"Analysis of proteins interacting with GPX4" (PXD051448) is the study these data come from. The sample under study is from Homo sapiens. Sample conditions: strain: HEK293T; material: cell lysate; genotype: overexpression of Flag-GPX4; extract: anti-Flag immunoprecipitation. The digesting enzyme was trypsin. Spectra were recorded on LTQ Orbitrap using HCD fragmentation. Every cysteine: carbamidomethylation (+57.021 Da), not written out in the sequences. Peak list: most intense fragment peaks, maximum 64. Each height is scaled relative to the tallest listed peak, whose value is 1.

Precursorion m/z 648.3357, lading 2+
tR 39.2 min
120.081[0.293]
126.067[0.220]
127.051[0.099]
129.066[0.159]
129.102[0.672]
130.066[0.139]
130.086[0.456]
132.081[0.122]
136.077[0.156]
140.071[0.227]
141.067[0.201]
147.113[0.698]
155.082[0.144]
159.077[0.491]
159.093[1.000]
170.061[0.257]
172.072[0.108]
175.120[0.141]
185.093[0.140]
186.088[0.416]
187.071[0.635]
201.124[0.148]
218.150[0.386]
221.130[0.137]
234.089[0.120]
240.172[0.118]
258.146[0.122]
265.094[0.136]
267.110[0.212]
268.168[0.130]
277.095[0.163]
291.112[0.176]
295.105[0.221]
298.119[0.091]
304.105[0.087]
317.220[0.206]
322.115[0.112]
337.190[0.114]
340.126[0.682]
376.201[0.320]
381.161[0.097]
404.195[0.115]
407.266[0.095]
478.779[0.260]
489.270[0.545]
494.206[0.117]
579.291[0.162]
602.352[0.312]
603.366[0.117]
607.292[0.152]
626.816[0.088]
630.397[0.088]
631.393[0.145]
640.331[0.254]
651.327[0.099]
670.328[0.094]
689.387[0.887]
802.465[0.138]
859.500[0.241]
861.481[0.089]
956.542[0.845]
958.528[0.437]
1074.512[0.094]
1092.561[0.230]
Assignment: GEH[+15.9949]PGLSIGDVAK
Match confidence: probable, 90%
Chemical formula: C55H90N16O20
Precursor mass error: +3.9 ppm
Share of listed intensity explained: 54%
Backbone bonds with an ion: 10 of 12
Stretches of unproven order: G1-E2, G9-D10
Peak identities: y1-H2O at 129.102; y1-NH3 at 130.086; y1 at 147.113; internal PG at 155.082; a2 at 159.077; b2 at 187.071; y2-NH3 at 201.124; y2 at 218.150; internal GLS at 258.146; internal PGL at 268.168; y3 at 317.220; b3-H2O at 322.115; b3 at 340.126; y10++ at 478.779; y5 at 489.270; b5 at 494.206; a6 at 579.291; y6 at 602.352; b6 at 607.292; y7 at 689.387; y8 at 802.465; y9 at 859.500; y10 at 956.542; y11-NH3 at 1092.561